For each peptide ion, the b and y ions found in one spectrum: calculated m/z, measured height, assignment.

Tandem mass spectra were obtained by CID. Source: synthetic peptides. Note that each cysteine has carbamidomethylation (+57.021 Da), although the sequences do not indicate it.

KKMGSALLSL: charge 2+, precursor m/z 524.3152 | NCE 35
219.134(53%)[y2]  257.197(4%)[b2]  302.168(1%)[b6 2+]  332.218(9%)[y3]  358.710(6%)[b7 2+]
388.238(12%)[b3]  415.252(40%)[b8 2+]  445.259(23%)[b4]  445.302(23%)[y4]  458.768(78%)[b9 2+]
460.268(3%)[y9 2+]  516.339(60%)[y5]  532.291(5%)[b5]  603.328(11%)[b6]  603.371(11%)[y6]
660.393(3%)[y7]  716.412(42%)[b7]  791.433(9%)[y8]  829.496(100%)[b8]  916.528(10%)[b9]
919.528(13%)[y9]

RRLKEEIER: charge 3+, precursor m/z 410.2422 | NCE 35
157.108(6%)[b2 2+]  175.119(29%)[y1]  209.126(2%)[y3 2+]  277.698(11%)[b4 2+]  304.162(6%)[y2]
313.210(2%)[b2]  338.169(2%)[y5 2+]  342.219(12%)[b5 2+]  402.217(23%)[y6 2+]  406.741(1%)[b6 2+]
417.246(11%)[y3]  426.294(2%)[b3]  458.759(2%)[y7 2+]  463.283(10%)[b7 2+]  527.804(100%)[b8 2+]
536.809(25%)[y8 2+]  546.288(11%)[y4]  554.389(1%)[b4]  675.331(5%)[y5]  683.431(1%)[b5]
803.426(2%)[y6]  812.474(1%)[b6]  916.510(1%)[y7]  925.558(1%)[b7]

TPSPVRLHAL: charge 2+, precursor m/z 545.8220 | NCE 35
199.108(14%)[b2]  203.139(5%)[y2]  286.140(7%)[b3]  305.195(1%)[y5 2+]  340.198(8%)[y3]
376.227(1%)[b7 2+]  383.193(1%)[b4]  403.256(19%)[y7 2+]  444.756(41%)[b8 2+]  446.772(70%)[y8 2+]
453.282(6%)[y4]  480.275(100%)[b9 2+]  482.261(4%)[b5]  495.298(41%)[y9 2+]  609.383(5%)[y5]
638.362(6%)[b6]  708.452(3%)[y6]  751.446(12%)[b7]  805.504(41%)[y7]  888.505(10%)[b8]
892.536(22%)[y8]  959.542(2%)[b9]  989.589(1%)[y9]

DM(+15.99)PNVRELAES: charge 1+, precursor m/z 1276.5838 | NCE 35
419.214(1%)[y4]  474.165(1%)[b4]  573.234(1%)[b5]  704.357(1%)[y6]  729.335(1%)[b6]
803.426(2%)[y7]  858.377(1%)[b7]  917.469(4%)[y8]  971.461(1%)[b8]  1014.521(8%)[y9]
1042.499(1%)[b9]  1161.557(100%)[y10]  1171.541(16%)[b10]

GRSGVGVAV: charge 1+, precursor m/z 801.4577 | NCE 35
288.192(1%)[y3]  301.162(24%)[b3]  345.213(2%)[y4]  358.183(6%)[b4]  444.282(3%)[y5]
457.252(14%)[b5]  501.303(8%)[y6]  514.273(19%)[b6]  588.335(7%)[y7]  613.342(40%)[b7]
684.379(100%)[b8]  744.436(11%)[y8]

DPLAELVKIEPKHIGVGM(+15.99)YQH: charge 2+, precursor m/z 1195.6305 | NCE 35
397.208(1%)[b4]  447.199(1%)[y3]  526.251(4%)[b5]  593.295(1%)[y10 2+]  594.234(1%)[y4]
603.342(1%)[b11 2+]  639.335(13%)[b6]  641.822(1%)[y11 2+]  651.255(4%)[y5]  667.390(1%)[b12 2+]
706.343(1%)[y12 2+]  735.919(1%)[b13 2+]  738.403(19%)[b7]  750.324(2%)[y6]  792.461(1%)[b14 2+]
807.345(11%)[y7]  826.932(2%)[y14 2+]  866.498(2%)[b8]  870.506(1%)[b16 2+]  876.467(1%)[y15 2+]
899.017(1%)[b17 2+]  920.429(6%)[y8]  933.009(3%)[y16 2+]  972.535(1%)[b18 2+]  979.582(18%)[b9]
997.530(1%)[y17 2+]  1033.049(4%)[y18 2+]  1054.066(5%)[b19 2+]  1057.488(14%)[y9]  1089.591(6%)[y19 2+]
1108.625(33%)[b10]  1118.096(17%)[b20 2+]  1138.117(100%)[y20 2+]  1185.583(2%)[y10]  1205.678(1%)[b11]

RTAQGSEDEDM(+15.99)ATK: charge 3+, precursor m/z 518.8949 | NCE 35
229.130(15%)[b4 2+]  248.160(13%)[y2]  258.156(9%)[b2]  319.198(16%)[y3]  329.193(12%)[b3]
355.655(15%)[y6 2+]  365.678(28%)[b7 2+]  413.168(26%)[y7 2+]  423.191(32%)[b8 2+]  457.252(19%)[b4]
466.233(37%)[y4]  477.690(22%)[y8 2+]  487.712(100%)[b9 2+]  514.273(47%)[b5]  549.716(38%)[y10 2+]
581.260(65%)[y5]  601.305(33%)[b6]  613.746(9%)[y11 2+]  654.262(32%)[b12 2+]  699.788(19%)[y13 2+]
704.786(44%)[b13 2+]  710.303(53%)[y6]  730.348(36%)[b7]  825.329(48%)[y7]  845.375(8%)[b8]
954.372(3%)[y8]  974.417(40%)[b9]  1098.426(3%)[y10]

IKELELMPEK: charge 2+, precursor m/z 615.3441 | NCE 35
242.186(20%)[b2]  276.155(3%)[y2]  307.181(1%)[b5 2+]  309.170(1%)[y5 2+]  371.229(19%)[b3]
373.208(47%)[y3]  429.244(2%)[b7 2+]  430.233(1%)[y7 2+]  484.313(25%)[b4]  494.755(2%)[y8 2+]
504.249(27%)[y4]  542.291(3%)[b9 2+]  558.802(35%)[y9 2+]  617.333(1%)[y5]  726.440(19%)[b6]
746.375(24%)[y6]  857.480(30%)[b7]  859.459(34%)[y7]  954.533(3%)[b8]  988.502(100%)[y8]
1083.575(9%)[b9]  1116.597(2%)[y9]

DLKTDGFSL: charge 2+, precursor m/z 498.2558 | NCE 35
219.134(32%)[y2]  229.118(28%)[b2]  287.148(1%)[b5 2+]  357.213(14%)[b3]  366.202(5%)[y3]
384.200(2%)[y7 2+]  389.193(1%)[b7 2+]  432.709(26%)[b8 2+]  440.742(8%)[y8 2+]  458.261(14%)[b4]
538.251(16%)[y5]  573.288(3%)[b5]  630.309(7%)[b6]  639.298(51%)[y6]  767.393(100%)[y7]
777.378(50%)[b7]  864.410(44%)[b8]  880.477(1%)[y8]

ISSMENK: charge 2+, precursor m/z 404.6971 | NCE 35
147.113(9%)[y1]  201.123(5%)[b2]  261.123(21%)[y4 2+]  261.156(21%)[y2]  288.155(1%)[b3]
348.155(4%)[y6 2+]  390.198(17%)[y3]  419.196(2%)[b4]  521.239(3%)[y4]  548.238(100%)[b5]
608.271(4%)[y5]  662.281(10%)[b6]  695.303(2%)[y6]